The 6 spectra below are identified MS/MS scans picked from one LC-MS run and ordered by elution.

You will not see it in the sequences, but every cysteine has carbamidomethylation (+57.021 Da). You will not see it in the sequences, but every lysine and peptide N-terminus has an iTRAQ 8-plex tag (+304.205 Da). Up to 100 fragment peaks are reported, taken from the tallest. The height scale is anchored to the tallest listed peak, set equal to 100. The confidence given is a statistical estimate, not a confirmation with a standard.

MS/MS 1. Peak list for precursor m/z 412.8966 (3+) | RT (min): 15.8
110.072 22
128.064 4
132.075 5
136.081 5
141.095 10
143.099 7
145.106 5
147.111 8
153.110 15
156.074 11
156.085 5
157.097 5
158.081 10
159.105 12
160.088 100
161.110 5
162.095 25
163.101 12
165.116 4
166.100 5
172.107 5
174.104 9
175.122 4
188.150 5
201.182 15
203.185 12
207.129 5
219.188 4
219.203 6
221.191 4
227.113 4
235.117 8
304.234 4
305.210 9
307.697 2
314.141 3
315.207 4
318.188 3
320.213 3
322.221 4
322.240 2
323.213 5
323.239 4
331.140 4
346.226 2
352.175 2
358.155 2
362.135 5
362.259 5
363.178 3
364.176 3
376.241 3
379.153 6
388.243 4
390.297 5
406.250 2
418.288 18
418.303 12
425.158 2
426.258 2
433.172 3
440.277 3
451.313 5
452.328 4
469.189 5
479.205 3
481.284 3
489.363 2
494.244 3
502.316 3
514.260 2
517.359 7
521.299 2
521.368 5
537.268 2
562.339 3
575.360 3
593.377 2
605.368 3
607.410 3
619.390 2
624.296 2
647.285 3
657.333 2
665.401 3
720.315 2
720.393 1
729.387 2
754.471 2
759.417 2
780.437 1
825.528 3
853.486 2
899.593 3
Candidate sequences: {"LVPHQMAH": "fairly confident"}
Formula: C48[13C]7H89N16[15N]O13S | Calculated monoisotopic mass: 1235.6752 Da | Bonds covered: 6 of 7 | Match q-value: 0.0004 | Residues whose order the peaks leave open: P3-H4
What each peak is:
110.072: imm H
156.074: y1
227.113: y2
305.210: cleaved tag
358.155: y3
376.241: b4 2+
390.297: a1
418.303: b1
440.277: b5 2+
469.189: y4-NH3
489.363: a2
517.359: b2
720.315: y6

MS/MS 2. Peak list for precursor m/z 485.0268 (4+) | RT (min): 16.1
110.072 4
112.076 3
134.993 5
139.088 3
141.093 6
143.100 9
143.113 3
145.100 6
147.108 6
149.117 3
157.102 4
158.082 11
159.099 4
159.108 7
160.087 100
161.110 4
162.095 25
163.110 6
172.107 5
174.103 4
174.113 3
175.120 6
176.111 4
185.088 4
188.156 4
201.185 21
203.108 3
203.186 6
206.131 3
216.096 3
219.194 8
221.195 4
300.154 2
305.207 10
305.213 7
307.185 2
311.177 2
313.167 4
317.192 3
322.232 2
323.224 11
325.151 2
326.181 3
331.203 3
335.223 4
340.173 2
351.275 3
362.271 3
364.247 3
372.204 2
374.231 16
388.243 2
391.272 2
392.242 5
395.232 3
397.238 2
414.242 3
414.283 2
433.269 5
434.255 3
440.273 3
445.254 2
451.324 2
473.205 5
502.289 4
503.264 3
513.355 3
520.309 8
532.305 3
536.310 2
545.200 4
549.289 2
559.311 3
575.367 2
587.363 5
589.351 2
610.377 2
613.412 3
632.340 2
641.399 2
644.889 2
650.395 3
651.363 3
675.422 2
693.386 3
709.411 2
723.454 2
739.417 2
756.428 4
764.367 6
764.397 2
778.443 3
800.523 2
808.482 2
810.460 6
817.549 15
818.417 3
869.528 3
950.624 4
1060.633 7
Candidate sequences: {"SQEDLNEPIKR": "fairly confident"}
Formula: C69[13C]14H141N23[15N]2O27 | Calculated monoisotopic mass: 1936.0839 Da | Bonds covered: 7 of 10 | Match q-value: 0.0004 | Protein match: CLIP-associating protein 1 (Clasp1, Q80TV8) | Position in protein: 1193-1203 | Residues whose order the peaks leave open: N6-E7, P8-K10
What each peak is:
175.120: y1
305.213: cleaved tag
364.247: a1
392.242: b1
502.289: b2-H2O
503.264: b2-NH3
520.309: b2
587.363: y7 2+
644.889: y8 2+
709.411: y9 2+
764.367: b4
800.523: y4-NH3
817.549: y4
1060.633: y6

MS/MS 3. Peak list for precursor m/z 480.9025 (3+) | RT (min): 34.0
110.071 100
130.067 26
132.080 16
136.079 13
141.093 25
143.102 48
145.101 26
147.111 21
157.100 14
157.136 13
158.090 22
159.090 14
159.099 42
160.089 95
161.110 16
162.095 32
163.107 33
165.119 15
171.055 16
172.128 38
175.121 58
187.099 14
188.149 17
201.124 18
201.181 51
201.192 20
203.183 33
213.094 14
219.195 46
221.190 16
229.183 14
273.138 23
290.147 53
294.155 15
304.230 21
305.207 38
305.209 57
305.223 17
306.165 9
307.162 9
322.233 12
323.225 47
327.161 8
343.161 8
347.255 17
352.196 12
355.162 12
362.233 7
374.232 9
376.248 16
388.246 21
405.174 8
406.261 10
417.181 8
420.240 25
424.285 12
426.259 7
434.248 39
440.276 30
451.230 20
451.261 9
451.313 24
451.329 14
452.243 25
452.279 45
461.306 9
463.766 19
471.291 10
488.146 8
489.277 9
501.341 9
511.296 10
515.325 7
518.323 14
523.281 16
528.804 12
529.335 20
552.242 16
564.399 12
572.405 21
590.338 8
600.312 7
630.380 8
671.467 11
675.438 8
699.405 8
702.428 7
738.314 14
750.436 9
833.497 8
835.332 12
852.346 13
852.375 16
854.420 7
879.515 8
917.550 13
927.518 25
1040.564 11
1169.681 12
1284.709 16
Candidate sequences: {"FHNWFDDR": "confident"}
Formula: C60[13C]7H89N18[15N]O17 | Calculated monoisotopic mass: 1439.6889 Da | Bonds covered: 7 of 7 | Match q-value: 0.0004 | Protein match: Dolichyl-diphosphooligosaccharide--protein glycosyltransferase subunit STT3A (Stt3a, P46978) | Position in protein: 68-75 | Residues whose order the peaks leave open: none
What each peak is:
110.071: imm H
158.090: y1-NH3
159.090: imm W
175.121: y1
290.147: y2
352.196: b3 2+
405.174: y3
424.285: a1
452.279: b1
552.242: y4
738.314: y5
835.332: y6-NH3
852.375: y6

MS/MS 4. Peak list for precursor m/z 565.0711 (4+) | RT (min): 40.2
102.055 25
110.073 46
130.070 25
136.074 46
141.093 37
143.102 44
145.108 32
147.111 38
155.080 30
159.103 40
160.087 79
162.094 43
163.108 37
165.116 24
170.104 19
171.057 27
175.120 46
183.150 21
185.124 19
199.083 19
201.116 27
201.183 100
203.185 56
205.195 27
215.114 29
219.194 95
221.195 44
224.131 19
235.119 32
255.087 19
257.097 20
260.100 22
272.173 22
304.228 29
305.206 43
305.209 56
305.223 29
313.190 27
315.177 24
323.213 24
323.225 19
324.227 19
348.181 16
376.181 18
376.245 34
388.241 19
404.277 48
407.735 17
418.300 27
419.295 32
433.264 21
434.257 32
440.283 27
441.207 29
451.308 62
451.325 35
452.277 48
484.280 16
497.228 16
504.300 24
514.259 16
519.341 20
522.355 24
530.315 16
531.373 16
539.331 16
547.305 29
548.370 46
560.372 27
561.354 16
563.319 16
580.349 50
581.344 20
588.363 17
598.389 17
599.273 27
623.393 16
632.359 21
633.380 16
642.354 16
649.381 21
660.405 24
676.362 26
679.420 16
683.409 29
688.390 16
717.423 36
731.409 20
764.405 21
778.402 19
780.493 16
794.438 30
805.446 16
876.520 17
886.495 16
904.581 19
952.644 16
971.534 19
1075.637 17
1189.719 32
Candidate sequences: {"FQVDFQLGNSLKPR": "fairly confident"}
Formula: C89[13C]14H165N27[15N]2O27 | Calculated monoisotopic mass: 2256.2840 Da | Bonds covered: 8 of 13 | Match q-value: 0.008 | Protein match: Galectin-8 (Lgals8, Q9JL15) | Position in protein: 45-58 | Residues whose order the peaks leave open: F5-L7, G8-N9, S10-K12
What each peak is:
175.120: y1
272.173: y2
452.277: b1
563.319: b2-NH3
580.349: b2
679.420: b3
794.438: b4
904.581: y5
1075.637: y7

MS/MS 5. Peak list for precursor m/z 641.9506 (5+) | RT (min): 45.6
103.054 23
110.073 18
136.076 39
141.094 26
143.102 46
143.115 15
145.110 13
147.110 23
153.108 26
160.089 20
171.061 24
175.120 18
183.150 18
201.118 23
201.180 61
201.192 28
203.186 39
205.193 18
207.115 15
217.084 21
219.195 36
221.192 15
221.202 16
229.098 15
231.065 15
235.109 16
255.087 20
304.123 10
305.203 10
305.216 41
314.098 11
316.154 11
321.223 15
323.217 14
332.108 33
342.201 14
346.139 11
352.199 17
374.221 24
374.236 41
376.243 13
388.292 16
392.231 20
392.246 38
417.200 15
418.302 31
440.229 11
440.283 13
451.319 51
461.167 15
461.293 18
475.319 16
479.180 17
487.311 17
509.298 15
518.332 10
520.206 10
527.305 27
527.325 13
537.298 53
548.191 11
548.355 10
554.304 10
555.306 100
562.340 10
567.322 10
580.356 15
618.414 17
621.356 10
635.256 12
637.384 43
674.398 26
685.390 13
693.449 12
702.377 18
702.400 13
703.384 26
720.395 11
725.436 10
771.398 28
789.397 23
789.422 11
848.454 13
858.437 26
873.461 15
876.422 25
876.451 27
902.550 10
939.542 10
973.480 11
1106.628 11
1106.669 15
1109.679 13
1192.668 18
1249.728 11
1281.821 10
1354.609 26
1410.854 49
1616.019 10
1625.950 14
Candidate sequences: {"SYFSSFTDDIISQPMLKGEK": "confident"}
Formula: C124[13C]21H229N32[15N]3O43S | Calculated monoisotopic mass: 3204.7145 Da | Bonds covered: 11 of 19 | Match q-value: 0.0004 | Residues whose order the peaks leave open: F6-D9, S12-Q13, P14-K17
What each peak is:
136.076: imm Y
314.098: internal TDD-H2O
332.108: internal TDD
342.201: internal DII
392.246: b1
451.319: y1
479.180: internal FTDD
527.305: a2
537.298: b2-H2O
555.306: b2
562.340: y2-H2O
580.356: y2
637.384: y3
702.377: b3
771.398: b4-H2O
789.397: b4
858.437: b5-H2O
876.451: b5
1354.609: b9
1410.854: y7
1625.950: y9

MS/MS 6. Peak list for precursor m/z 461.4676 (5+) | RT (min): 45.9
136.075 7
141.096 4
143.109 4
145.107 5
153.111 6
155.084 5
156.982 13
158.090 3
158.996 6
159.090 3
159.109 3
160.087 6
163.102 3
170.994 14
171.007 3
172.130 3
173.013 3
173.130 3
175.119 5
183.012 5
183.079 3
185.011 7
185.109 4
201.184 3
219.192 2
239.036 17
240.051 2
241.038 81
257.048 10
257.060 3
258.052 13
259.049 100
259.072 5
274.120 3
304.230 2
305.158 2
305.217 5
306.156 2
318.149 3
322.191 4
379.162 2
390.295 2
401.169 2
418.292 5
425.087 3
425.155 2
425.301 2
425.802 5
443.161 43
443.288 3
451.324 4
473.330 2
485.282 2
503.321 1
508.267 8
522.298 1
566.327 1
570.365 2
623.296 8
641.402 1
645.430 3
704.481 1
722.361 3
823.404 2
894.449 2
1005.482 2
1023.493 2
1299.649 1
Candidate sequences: {"LKPGYLEATVDWFR": "fairly confident"}
Formula: C95[13C]14H167N25[15N]2O27 | Calculated monoisotopic mass: 2302.2935 Da | Bonds covered: 11 of 13 | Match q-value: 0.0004 | Protein match: Inorganic pyrophosphatase (Ppa1, Q9D819) | Position in protein: 178-191 | Residues whose order the peaks leave open: P3-G4, Y5-L6
What each peak is:
136.075: imm Y
158.090: y1-NH3
159.090: imm W
175.119: y1
305.158: y2-NH3
322.191: y2
390.295: a1
418.292: b1
425.802: b2 2+
508.267: y3
623.296: y4
722.361: y5
823.404: y6
894.449: y7
1005.482: y8-H2O
1023.493: y8
1299.649: y10

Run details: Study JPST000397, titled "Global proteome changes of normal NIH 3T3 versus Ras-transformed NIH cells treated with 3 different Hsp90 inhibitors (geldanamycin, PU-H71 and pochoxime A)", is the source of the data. The biological material was derived from Mus musculus. Recorded for this sample: material: cultured fibroblast cells; time: 24 h treatment; medium: DMEM with 10% fetal bovine serum; mixed in run: normal NIH-3T3 and Ras-transformed NIH-3T3 cells treated with vehicle (DMSO), geldanamycin, PU-H71 or pochoxime A. The digest was prepared with trypsin. Data were collected on TripleTOF 5600.